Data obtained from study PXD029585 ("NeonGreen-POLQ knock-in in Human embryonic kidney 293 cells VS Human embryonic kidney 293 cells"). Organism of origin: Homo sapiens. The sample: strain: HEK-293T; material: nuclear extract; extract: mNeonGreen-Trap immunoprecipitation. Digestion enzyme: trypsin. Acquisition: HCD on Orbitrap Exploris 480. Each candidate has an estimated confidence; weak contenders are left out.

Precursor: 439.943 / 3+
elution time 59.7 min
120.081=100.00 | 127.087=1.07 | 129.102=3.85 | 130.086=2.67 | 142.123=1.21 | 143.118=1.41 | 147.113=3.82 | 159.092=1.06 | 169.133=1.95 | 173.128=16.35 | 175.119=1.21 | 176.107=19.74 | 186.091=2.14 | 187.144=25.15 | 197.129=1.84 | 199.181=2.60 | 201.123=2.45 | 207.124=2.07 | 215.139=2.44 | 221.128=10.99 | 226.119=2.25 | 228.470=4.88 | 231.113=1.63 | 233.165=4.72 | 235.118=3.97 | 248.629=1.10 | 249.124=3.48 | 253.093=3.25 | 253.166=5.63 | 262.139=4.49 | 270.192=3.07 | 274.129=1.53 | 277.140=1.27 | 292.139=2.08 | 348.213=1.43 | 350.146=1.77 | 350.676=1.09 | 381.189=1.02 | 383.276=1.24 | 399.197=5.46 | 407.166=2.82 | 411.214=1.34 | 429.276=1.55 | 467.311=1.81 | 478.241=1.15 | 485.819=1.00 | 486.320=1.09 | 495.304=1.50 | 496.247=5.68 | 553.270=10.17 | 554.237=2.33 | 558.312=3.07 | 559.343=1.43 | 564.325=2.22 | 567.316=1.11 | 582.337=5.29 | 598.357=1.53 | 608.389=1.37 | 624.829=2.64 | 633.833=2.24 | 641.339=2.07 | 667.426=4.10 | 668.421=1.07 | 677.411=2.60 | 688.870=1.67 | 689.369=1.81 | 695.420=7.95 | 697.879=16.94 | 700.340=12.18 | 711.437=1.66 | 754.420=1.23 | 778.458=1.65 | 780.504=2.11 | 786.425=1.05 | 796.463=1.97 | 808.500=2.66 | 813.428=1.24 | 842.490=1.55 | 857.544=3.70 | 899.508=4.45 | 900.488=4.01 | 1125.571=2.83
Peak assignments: y1 +K 147.11, y3^2 +LL 187.14, y8 857.54, y8^2 429.28, y9^2 +I 485.82, b2 +SL 201.12, y1-18 129.10, y1-17 130.09, a2 173.13, immonium F 120.08, y9^2 13C 486.32
Shortlist:
1. SLFIGEKAVLLK: probable
Modified residues: none | Calculated mass: 1316.8068 Da | Explained intensity: 41% | Protein's organism: Homo sapiens | Order not fixed by the main ion series: S1-L2, G5-V9